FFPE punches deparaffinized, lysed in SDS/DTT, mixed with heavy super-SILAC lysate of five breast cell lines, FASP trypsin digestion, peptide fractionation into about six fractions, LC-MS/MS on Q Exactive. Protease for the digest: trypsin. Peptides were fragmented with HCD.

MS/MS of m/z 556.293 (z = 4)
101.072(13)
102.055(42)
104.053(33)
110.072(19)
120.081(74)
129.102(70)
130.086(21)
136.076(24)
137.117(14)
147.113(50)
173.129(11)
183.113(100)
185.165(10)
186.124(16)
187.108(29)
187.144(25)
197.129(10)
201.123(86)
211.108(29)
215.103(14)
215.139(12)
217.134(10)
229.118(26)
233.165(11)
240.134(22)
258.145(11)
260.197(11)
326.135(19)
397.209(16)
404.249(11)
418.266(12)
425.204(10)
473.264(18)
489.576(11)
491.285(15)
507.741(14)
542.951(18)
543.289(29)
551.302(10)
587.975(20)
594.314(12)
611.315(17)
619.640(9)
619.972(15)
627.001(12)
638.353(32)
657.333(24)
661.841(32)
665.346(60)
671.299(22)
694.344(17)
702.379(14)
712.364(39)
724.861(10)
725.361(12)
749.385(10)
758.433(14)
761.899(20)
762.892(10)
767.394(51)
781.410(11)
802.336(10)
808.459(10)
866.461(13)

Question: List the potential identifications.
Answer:
1) EVDVEKVTTFEHQYVSAIK | high, 99%

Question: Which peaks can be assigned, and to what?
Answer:
  101.07 imm(Q)
  102.06 a1
  110.07 imm(H)
  120.08 imm(F)
  129.10 y1-H2O
  130.09 y1-NH3
  136.08 imm(Y)
  147.11 y1
  187.11 internal VS
  201.12 a2
  211.11 b2-H2O
  215.10 internal VD
  229.12 b2
  240.13 internal EK-H2O
  258.15 internal EK
  260.20 y2
  326.14 b3-H2O
  418.27 y4
  425.20 b4-H2O
  473.26 y8 2+
  611.32 y10 2+
  627.00 y16 3+
  661.84 y11 2+
  665.35 y17 3+
  712.36 y12 2+
  761.90 y13 2+
  781.41 b7-H2O
  808.46 y7

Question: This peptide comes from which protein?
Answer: Guanine nucleotide-binding protein subunit alpha-11 (GNA11, P29992), residues 115 to 133.

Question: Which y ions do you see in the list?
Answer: y1, y2, y4, y7, y8, y10, y11, y12, y13, y16 and y17.

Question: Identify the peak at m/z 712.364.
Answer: The signal at m/z 712.364 corresponds to y12 2+, namely the last 12 residues (TTFEHQYVSAIK), charge 2+.

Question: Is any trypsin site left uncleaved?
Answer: Count: 1. Location: after K6.